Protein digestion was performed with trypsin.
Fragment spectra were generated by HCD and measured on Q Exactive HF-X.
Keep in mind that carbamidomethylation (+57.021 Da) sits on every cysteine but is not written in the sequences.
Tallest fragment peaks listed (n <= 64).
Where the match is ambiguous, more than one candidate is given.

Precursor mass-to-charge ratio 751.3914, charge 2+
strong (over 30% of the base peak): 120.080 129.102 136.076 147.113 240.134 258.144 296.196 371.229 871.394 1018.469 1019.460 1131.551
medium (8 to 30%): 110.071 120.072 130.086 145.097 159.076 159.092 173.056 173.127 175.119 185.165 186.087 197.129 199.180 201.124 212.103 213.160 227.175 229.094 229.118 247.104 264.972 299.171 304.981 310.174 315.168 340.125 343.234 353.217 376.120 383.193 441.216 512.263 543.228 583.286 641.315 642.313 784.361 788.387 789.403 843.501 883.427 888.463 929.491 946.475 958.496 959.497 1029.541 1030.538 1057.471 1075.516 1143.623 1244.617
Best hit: ASVLLFSNSAAMYK (99%)
Modified residues: none
Precursor mass error: +2.4 ppm
Cleavages seen: 11 of 13
Precursor neutral mass: 1500.768 Da
Peak annotations: 120.080 imm. F | 129.102 y1-H2O | 130.086 y1-NH3 | 136.076 imm. Y | 147.113 y1 | 159.076 b2 | 185.165 int. VL-CO | 199.180 int. LL-CO | 213.160 int. VL | 227.175 int. LL | 240.134 b3-H2O | 258.144 b3 | 310.174 y2 | 343.234 a4 | 353.217 b4-H2O | 371.229 b4 | 441.216 y3 | 512.263 y4 | 583.286 y5 | 784.361 y7 | 871.394 y8 | 1018.469 y9 | 1131.551 y10 | 1244.617 y11